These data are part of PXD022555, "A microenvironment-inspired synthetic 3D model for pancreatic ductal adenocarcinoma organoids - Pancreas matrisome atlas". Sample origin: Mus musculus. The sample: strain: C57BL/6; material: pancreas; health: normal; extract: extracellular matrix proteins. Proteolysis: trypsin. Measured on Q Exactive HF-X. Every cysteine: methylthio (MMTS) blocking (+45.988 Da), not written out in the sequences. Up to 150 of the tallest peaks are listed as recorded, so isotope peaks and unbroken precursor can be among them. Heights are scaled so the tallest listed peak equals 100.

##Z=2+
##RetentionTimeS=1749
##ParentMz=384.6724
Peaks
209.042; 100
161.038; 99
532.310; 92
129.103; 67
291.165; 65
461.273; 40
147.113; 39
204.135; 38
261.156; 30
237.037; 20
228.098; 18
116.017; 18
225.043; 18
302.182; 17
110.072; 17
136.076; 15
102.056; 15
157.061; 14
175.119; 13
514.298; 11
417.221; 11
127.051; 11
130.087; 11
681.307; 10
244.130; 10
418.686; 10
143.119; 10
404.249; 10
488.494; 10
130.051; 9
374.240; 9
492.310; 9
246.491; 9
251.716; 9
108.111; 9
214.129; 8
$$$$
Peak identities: y1 +K 147.113, y2 +G 204.135, y3 +S 291.165, y4 +I 404.249, y5 +G 461.273, y6 +A 532.310, y7 +C 681.307, b2 +SC 237.037, y1-H2O 129.103, y1-NH3 130.087, y6-H2O 514.298, a2 209.042
Putative peptide: SCAGISGK [99%]
Modifications: only the fixed ones
Molecular formula: C29H53N9O11S2
Precursor error: -0.5 ppm
Bonds covered: 7 of 7
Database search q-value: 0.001
Neutral mass: 767.330 Da
Residues the ladder does not order: none